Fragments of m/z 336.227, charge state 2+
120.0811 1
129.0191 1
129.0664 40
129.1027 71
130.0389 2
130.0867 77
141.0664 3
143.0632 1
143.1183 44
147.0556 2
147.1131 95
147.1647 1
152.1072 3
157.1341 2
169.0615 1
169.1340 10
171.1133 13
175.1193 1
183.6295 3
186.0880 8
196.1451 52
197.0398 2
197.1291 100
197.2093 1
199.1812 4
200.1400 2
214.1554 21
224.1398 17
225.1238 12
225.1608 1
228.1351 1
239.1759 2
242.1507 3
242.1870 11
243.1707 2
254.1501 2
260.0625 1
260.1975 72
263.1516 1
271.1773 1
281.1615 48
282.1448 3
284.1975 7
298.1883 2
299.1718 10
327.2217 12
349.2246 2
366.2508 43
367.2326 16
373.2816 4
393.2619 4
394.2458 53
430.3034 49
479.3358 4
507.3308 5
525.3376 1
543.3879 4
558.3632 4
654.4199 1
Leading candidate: ALGGLLK
Match confidence: 25%
Next best: ALGGILK (25%); AIGGIIK (25%); AGLGLLK (5%); another sequence or form (20%)
What each peak is (best match): 147.1131 -> y1+, 260.1975 -> y2+, 373.2816 -> y3+, 430.3034 -> y4+, 242.1507 -> b3+, 299.1718 -> b4+, 525.3376 -> b6+, 129.1027 -> y1-H2O+, 130.0867 -> y1-NH3+, 242.1870 -> y2-H2O+, 243.1707 -> y2-NH3+, 224.1398 -> b3-H2O+, 281.1615 -> b4-H2O+, 394.2458 -> b5-H2O+, 507.3308 -> b6-H2O+, 157.1341 -> a2+, 214.1554 -> a3+, 271.1773 -> a4+, 327.2217 -> parent-H2O++, 143.1183 -> int LG-CO, 171.1133 -> int LG, 228.1351 -> int LGG, 284.1975 -> int GLL

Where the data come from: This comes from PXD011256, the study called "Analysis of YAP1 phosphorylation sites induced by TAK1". The sample under study is from Homo sapiens. Experimental condition: strain: HEK293T; material: cells; genotype: Flag-YAP with HA-TAK1 kinase-dead overexpression; extract: anti-Flag immunoprecipitate (YAP). Protease: trypsin. Instrument and fragmentation method: LTQ Orbitrap Elite, HCD.